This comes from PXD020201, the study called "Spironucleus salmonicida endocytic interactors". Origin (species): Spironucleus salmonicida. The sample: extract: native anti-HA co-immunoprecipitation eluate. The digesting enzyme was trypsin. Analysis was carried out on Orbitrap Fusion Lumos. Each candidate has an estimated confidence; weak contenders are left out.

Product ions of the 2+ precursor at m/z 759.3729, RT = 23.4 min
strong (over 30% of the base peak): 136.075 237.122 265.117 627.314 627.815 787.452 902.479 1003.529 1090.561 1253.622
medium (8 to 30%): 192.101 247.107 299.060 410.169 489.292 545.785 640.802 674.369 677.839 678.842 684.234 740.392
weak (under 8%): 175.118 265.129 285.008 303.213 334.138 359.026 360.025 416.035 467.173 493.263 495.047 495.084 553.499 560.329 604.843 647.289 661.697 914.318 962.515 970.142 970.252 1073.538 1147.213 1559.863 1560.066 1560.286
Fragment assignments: imm Y at 136.075 | y1 at 175.118 | a2 at 237.122 | b2-H2O at 247.107 | b2 at 265.117 | y2 at 303.213 | b3-H2O at 410.169 | internal-YSTD at 467.173 | y3 at 489.292 | y8-H2O 2+ at 493.263 | y9 2+ at 545.785 | y4 at 560.329 | y10 2+ at 627.314 | y10 2+ isotope at 627.815 | y5 at 674.369 | y11 2+ at 677.839 | y6 at 787.452 | y7 at 902.479 | y8 at 1003.529 | y9-NH3 at 1073.538 | y9 at 1090.561 | y10 at 1253.622
Interpretation: YTYSTDLNAWKR - 0.99
Modified residues: none
Theoretical neutral mass: 1516.7310 Da
Intensity explained: 74%
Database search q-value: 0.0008
From protein: Elongation factor 1-gamma (SS50377_14411, V6LQ48)
Residues: 216-227
Organism: Spironucleus salmonicida
Neutral mass: 1516.731 Da